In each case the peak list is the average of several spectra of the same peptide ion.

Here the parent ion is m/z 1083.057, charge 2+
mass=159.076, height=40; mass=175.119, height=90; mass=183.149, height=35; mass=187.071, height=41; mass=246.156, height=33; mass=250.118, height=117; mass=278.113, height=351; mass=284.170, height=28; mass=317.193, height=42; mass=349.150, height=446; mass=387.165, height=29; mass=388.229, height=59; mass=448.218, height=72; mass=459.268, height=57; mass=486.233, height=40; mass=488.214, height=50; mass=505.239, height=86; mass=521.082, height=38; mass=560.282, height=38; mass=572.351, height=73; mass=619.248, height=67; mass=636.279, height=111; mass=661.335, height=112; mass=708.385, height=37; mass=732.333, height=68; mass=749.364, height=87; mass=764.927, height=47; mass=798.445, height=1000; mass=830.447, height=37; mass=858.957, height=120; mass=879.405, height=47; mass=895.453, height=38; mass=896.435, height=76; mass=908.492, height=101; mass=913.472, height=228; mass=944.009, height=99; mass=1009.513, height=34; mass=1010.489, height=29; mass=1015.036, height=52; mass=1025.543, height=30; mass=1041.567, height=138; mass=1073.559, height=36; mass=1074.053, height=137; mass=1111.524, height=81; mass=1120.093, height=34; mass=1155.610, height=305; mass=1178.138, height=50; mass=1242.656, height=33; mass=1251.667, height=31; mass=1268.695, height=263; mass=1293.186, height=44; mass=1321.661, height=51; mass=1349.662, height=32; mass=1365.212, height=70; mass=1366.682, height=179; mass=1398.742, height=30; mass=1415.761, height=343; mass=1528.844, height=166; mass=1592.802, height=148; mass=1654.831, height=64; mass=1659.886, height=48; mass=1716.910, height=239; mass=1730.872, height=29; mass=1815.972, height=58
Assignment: N[+0.9840]YAVGMLFLNKDPELAAAAR - 0.99
Calculated monoisotopic mass: 2164.0987 Da
Matched intensity: 61%
Bonds covered: 18 of 19
Protein: Glutamate synthase [NADPH] large chain (gltB, P09831)
Residues: 80-99
Order taken from the database: P13-E14
Fragment assignments: y_1 at 175.12 | y_2 at 246.16 | y_3 at 317.19 | y_4 at 388.23 | y_5 at 459.27 | y_6 at 572.35 | y_8 at 798.45 | y_9 at 913.47 | y_10 at 1041.57 | y_11 at 1155.61 | y_12 at 1268.70 | y_13 at 1415.76 | y_13^2+ at 708.39 | y_14 at 1528.84 | y_14^2+ at 764.93 | y_15 at 1659.89 | y_15^2+ at 830.45 | y_16 at 1716.91 | y_16^2+ at 858.96 | y_17 at 1815.97 | y_17^2+ at 908.49 | y_18^2+ at 944.01 | y_19^2+ at 1025.54 | y_9-18 at 895.45 | y_12-17 at 1251.67 | y_13-17 at 1398.74 | b_5-18 at 488.21 | b_6-18 at 619.25 | b_7-18 at 732.33 | b_8-18 at 879.41 | b_12-18 at 1349.66 | precursor-18^2+ at 1074.05

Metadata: The sample originates from Escherichia coli. Fragmentation technique: HCD.